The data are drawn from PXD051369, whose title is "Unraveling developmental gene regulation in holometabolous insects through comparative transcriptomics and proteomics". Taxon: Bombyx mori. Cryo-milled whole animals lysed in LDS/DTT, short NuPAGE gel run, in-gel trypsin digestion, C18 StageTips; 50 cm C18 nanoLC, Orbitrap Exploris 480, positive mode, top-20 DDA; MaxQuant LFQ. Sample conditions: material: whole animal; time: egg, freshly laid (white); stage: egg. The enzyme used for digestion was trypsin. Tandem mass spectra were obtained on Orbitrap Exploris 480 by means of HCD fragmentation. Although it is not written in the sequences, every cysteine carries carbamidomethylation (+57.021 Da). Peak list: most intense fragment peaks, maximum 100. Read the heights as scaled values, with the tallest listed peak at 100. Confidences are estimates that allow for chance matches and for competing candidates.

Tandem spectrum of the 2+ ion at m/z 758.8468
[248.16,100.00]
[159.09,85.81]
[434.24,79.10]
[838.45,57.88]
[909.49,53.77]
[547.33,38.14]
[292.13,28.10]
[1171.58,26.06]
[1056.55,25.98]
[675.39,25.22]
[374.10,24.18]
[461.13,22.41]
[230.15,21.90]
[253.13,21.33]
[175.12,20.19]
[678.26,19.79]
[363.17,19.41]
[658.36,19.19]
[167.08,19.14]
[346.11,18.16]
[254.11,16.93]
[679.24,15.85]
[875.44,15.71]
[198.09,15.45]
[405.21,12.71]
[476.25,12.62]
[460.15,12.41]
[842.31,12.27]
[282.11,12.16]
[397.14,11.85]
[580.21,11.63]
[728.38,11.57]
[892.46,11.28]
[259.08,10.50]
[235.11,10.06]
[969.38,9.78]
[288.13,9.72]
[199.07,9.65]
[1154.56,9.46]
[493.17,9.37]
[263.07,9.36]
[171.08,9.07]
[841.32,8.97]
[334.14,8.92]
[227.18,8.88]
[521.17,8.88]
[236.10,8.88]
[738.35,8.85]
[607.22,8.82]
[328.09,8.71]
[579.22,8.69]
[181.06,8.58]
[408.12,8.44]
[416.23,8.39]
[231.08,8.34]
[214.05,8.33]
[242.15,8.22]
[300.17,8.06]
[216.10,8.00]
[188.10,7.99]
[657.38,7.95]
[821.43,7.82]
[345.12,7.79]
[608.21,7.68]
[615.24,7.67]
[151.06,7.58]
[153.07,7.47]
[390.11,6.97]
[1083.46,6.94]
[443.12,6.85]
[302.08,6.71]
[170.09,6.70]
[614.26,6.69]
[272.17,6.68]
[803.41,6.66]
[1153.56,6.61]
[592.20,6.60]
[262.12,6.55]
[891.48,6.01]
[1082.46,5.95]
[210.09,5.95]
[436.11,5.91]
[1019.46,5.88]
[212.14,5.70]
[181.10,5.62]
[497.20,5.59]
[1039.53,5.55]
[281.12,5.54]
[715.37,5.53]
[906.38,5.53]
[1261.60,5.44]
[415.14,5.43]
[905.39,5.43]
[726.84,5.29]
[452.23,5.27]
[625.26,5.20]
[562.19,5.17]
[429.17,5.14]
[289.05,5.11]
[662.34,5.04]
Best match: N[-17.0265]TM[+15.9949]DFAYQLWTK (75%)
Assignments: 159.09: Imm-W, 171.08: a2, 181.06: b2-H2O, 199.07: b2, 230.15: y2-H2O, 235.11: internal AY, 242.15: internal QL, 248.16: y2, 263.07: internal M[+15.9949]D, 282.11: b3-CH4SO, 288.13: internal WT, 292.13: internal YQ, 300.17: internal LW, 328.09: b3-H2O, 334.14: internal DFA, 346.11: b3, 363.17: internal AYQ, 397.14: b4-CH4SO, 405.21: internal YQL, 416.23: y3-H2O, 434.24: y3, 443.12: b4-H2O, 461.13: b4, 476.25: internal AYQL, 497.20: internal DFAY, 547.33: y4, 580.21: a5, 608.21: b5, 615.24: b6-CH4SO, 657.38: y5-H2O, 658.36: y5-NH3, 675.39: y5, 679.24: b6, 726.84: prec-CH4SO++, 821.43: y6-NH3, 838.45: y6, 842.31: b7, 891.48: y7-H2O, 892.46: y7-NH3, 909.49: y7, 1039.53: y8-NH3, 1056.55: y8, 1083.46: b9, 1153.56: y9-H2O, 1154.56: y9-NH3, 1171.58: y9